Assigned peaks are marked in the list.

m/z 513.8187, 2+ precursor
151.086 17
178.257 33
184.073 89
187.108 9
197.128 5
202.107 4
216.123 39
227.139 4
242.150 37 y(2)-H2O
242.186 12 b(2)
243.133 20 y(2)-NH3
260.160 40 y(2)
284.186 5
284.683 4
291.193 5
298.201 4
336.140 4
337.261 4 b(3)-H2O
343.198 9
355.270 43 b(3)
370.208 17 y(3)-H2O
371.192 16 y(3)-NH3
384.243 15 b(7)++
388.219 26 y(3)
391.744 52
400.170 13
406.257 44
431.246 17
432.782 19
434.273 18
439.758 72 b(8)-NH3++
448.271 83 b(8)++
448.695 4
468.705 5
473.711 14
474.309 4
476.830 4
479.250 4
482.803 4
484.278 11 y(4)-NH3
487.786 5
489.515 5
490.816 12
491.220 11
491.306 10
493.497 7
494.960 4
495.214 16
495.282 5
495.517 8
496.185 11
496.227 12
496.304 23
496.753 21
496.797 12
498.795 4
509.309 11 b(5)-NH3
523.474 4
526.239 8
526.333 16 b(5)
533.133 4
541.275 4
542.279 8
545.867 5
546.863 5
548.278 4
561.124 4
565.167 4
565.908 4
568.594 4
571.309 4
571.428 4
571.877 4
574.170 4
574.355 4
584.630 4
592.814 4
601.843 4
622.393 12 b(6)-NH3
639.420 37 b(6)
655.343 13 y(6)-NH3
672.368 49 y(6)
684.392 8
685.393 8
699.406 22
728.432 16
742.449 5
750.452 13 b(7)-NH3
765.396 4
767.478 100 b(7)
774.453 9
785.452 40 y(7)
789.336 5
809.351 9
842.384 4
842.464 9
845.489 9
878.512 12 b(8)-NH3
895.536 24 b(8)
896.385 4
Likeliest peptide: KILGNLQQL 99%
Calculated monoisotopic mass: 1025.6233 Da; Precursor error: -0.5 ppm; Intensity explained: 48%; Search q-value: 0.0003; Measured neutral mass: 1025.623 Da; Residues the ladder does not order: K1-I2, G4-N5

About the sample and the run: The biological source of the sample is Homo sapiens. Recorded for this sample: material: brain tumor tissue; clinical group: medulloblastoma; extract: HLA class I immunoprecipitation (W6/32). The workflow contained no protease digestion step. Fragmentation by CID; spectra measured on Orbitrap Fusion Lumos.